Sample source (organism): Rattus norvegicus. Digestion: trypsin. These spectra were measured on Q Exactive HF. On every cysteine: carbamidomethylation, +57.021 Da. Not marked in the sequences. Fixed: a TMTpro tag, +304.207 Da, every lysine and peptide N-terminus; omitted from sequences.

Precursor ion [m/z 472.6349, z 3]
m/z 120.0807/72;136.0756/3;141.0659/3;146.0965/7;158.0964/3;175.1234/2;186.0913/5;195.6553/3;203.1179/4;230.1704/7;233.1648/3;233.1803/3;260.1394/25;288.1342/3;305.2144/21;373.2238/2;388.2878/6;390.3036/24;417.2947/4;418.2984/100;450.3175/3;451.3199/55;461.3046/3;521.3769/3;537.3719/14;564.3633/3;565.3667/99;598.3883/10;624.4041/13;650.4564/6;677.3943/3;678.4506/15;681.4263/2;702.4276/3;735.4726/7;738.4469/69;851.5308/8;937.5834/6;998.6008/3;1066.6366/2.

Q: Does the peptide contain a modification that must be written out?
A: Yes, the peptide bears dehydration on T5.

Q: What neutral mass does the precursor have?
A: It is 1414.883 Da, since (m/z − 1.00728) × 3 gives that value.

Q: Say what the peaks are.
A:
ion	m/z
immonium F	120.08
internal-GT[-18.0106]	141.07
internal-GT[-18.0106]F	288.13
whole tag	305.21
a1	390.30
b1	418.30
y1	451.32
a2	537.37
b2	565.37
y2	598.39
a3	650.46
b3	678.45
y3	681.43
b4	735.47
y4	738.45
y5	851.53
y6	998.60

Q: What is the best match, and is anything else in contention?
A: IFIGT[-18.0106]FK
Confidence: very likely

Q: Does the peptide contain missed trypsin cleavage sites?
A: No missed cleavages.

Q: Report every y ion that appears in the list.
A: y1, y2, y3, y4, y5 and y6.

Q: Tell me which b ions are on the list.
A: b1, b2, b3 and b4.